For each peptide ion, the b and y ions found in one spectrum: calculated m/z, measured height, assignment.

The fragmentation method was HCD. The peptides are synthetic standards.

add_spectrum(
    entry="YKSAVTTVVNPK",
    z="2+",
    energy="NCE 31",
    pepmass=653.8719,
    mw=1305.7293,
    peak_mz=np.array([147.113,244.166,292.166,358.208,379.198,450.235,457.277,549.303,556.345,572.340,650.351,657.393,758.441,850.467,857.509,928.546,1015.578,1063.578]),
    intensity=np.array([0.140,0.300,0.560,0.150,0.110,0.040,0.070,0.090,0.030,0.290,0.030,0.100,0.410,0.040,0.210,0.210,1.000,0.040]),
    annotation=["y1","y2","b2","y3","b3","b4","y4","b5","y5","y11(2+)","b6","y6","y7","b8","y8","y9","y10","b10"]
)

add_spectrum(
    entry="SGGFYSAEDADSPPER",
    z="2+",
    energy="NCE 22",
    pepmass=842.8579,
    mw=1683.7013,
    peak_mz=np.array([145.061,175.119,202.082,349.151,401.214,498.267,512.214,585.299,599.246,668.786,670.283,700.326,742.320,770.831,771.363,799.326,886.390,914.353,985.390,1015.433,1086.470,1100.417,1173.502,1187.449,1284.501,1336.565,1510.597]),
    intensity=np.array([0.010,0.080,0.070,0.320,0.110,1.000,0.350,0.440,0.140,0.200,0.120,0.230,0.090,0.070,0.250,0.180,0.440,0.120,0.100,0.560,0.530,0.190,1.000,0.370,0.030,0.490,0.030]),
    annotation=["b2","y1","b3","b4","y3","y4","b5","y5","b6","y12(2+)","b7","y6","y13(2+)","y14(2+)","y7","b8","y8","b9","b10","y9","y10","b11","y11","b12","b13","y12","b15"]
)

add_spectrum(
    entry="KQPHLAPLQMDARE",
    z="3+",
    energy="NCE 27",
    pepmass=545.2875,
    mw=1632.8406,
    peak_mz=np.array([148.060,246.140,302.682,338.200,375.199,386.727,443.269,480.234,490.226,491.272,507.298,515.753,604.357,621.266,630.332,640.824,675.394,689.351,743.901,749.325,862.409,885.531,959.461,1030.499]),
    intensity=np.array([0.407,0.074,0.296,0.481,0.333,0.259,0.222,1.000,0.222,0.222,0.259,0.148,0.111,0.481,0.037,0.074,0.481,0.222,0.111,0.444,0.111,0.074,0.444,0.037]),
    annotation=["y1","b4(2+)","b5(2+)","b6(2+)","y3","b7(2+)","b8(2+)","y8(2+)","y4","b4","b9(2+)","y9(2+)","b5","y5","b11(2+)","y11(2+)","b6","y12(2+)","b13(2+)","y6","y7","b8","y8","y9"]
)

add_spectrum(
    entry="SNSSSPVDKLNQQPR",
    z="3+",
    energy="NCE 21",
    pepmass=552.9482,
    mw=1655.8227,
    peak_mz=np.array([202.082,272.172,289.114,376.146,400.230,442.259,463.178,499.773,508.256,528.289,549.307,565.278,597.833,641.349,684.865,728.381,785.403]),
    intensity=np.array([0.350,0.020,0.090,0.020,0.020,0.010,0.020,0.020,0.010,0.020,0.010,0.010,0.620,0.430,0.410,1.000,0.020]),
    annotation=["b2","y2","b3","b4","y3","y7(2+)","b5","y8(2+)","b10(2+)","y4","y9(2+)","b11(2+)","y10(2+)","y11(2+)","y12(2+)","y13(2+)","y14(2+)"]
)

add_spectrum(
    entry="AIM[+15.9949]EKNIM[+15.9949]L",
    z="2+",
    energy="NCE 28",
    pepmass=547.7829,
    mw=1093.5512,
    peak_mz=np.array([132.102,185.128,279.137,332.164,392.221,408.718,455.722,461.206,482.236,506.264,512.264,589.301,634.359,703.344,763.402,816.428,910.437,963.464]),
    intensity=np.array([0.100,0.420,0.360,0.220,0.050,0.090,0.280,0.050,0.310,0.020,0.080,0.070,0.150,0.180,0.290,0.460,1.000,0.090]),
    annotation=["y1","b2","y2","b3","y3","b7(2+)","y7(2+)","b4","b8(2+)","y4","y8(2+)","b5","y5","b6","y6","b7","y7","b8"]
)

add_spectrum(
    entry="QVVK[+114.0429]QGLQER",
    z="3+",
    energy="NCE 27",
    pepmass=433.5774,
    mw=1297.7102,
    peak_mz=np.array([175.119,216.614,228.134,273.156,301.666,304.162,327.203,365.696,432.220,434.256,486.765,536.299,545.304,569.341,585.833,602.326,730.384,972.522]),
    intensity=np.array([0.170,0.030,0.070,0.040,0.010,0.200,0.020,0.030,1.000,0.060,0.240,0.210,0.290,0.090,0.010,0.980,0.300,0.020]),
    annotation=["y1","y3(2+)","b2","y4(2+)","y5(2+)","y2","b3","y6(2+)","y3","b7(2+)","y7(2+)","y8(2+)","y4","b4","y9(2+)","y5","y6","y7"]
)

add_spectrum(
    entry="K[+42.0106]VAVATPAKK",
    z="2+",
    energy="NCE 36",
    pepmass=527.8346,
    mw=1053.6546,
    peak_mz=np.array([147.113,270.181,275.208,341.218,346.245,443.298,544.345,612.372,615.382,714.451,785.488,884.556]),
    intensity=np.array([0.070,0.460,0.140,0.380,0.030,0.710,0.130,0.010,0.260,0.230,1.000,0.140]),
    annotation=["y1","b2","y2","b3","y3","y4","y5","b6","y6","y7","y8","y9"]
)

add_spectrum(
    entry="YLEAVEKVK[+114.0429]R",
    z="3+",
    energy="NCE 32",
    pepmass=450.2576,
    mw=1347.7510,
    peak_mz=np.array([175.119,277.155,322.714,387.235,417.257,436.769,472.288,516.325,536.809,593.351,644.420,773.463,872.531,943.568]),
    intensity=np.array([0.340,0.180,0.170,0.210,0.290,0.290,0.670,0.600,0.820,0.520,0.690,1.000,0.300,0.270]),
    annotation=["y1","b2","y4(2+)","y5(2+)","y2","y6(2+)","y7(2+)","y3","y8(2+)","y9(2+)","y4","y5","y6","y7"]
)

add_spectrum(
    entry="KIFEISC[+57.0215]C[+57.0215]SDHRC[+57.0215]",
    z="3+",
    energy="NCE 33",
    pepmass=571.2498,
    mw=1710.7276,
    peak_mz=np.array([179.048,236.608,242.186,294.121,335.150,337.637,359.710,389.255,417.653,472.209,497.668,518.297,541.184,587.235,597.726,631.381,662.247,674.267,718.413,735.782,792.324,834.298,994.329,1081.361,1194.445]),
    intensity=np.array([0.600,0.171,0.171,0.029,0.286,0.057,0.029,0.057,0.114,1.000,0.229,0.086,0.600,0.143,0.457,0.086,0.257,0.314,0.057,0.743,0.200,0.286,0.171,0.400,0.114]),
    annotation=["y1","y3(2+)","b2","y4(2+)","y2","y5(2+)","b6(2+)","b3","y6(2+)","y3","y7(2+)","b4","y8(2+)","y4","y9(2+)","b5","y10(2+)","y5","b6","y11(2+)","y12(2+)","y6","y7","y8","y9"]
)

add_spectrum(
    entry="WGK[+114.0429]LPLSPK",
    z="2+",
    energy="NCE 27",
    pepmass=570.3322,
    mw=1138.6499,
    peak_mz=np.array([147.113,244.108,244.166,331.198,444.282,448.782,477.293,486.246,497.279,541.334,599.330,654.419,809.467,953.578,993.552]),
    intensity=np.array([0.080,0.080,0.510,0.230,0.040,0.210,0.060,0.350,0.060,1.000,0.320,0.670,0.090,0.520,0.030]),
    annotation=["y1","b2","y2","y3","y4","y7(2+)","y8(2+)","b3","b8(2+)","y5","b4","y6","b6","y8","b8"]
)

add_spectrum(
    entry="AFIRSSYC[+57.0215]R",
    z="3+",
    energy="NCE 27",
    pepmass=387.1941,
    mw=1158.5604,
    peak_mz=np.array([175.119,219.113,335.150,414.693,471.235,498.213,544.769,672.277]),
    intensity=np.array([0.030,0.030,0.020,0.070,1.000,0.020,0.500,0.050]),
    annotation=["y1","b2","y2","y6(2+)","y7(2+)","y3","y8(2+)","y5"]
)

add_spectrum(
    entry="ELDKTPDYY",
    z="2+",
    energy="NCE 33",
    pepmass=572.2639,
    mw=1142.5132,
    peak_mz=np.array([182.081,243.134,345.145,358.161,486.256,557.224,587.304,658.272,786.367,799.383,901.394,962.447]),
    intensity=np.array([1.000,0.040,0.250,0.020,0.080,0.360,0.210,0.100,0.050,0.160,0.160,0.030]),
    annotation=["y1","b2","y2","b3","b4","y4","b5","y5","y6","b7","y7","b8"]
)

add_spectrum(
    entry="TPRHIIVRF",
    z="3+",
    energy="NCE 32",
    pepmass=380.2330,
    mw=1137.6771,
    peak_mz=np.array([166.086,211.132,246.638,267.674,303.180,322.187,355.209,392.745,421.256,470.796,492.268,519.322,534.340,605.352,647.424,784.483]),
    intensity=np.array([0.030,0.040,0.100,0.020,0.020,0.060,0.190,0.040,0.620,0.080,0.560,0.540,1.000,0.090,0.220,0.070]),
    annotation=["y1","y3(2+)","b4(2+)","y4(2+)","b5(2+)","y2","b3","y6(2+)","y3","y7(2+)","b4","y8(2+)","y4","b5","y5","y6"]
)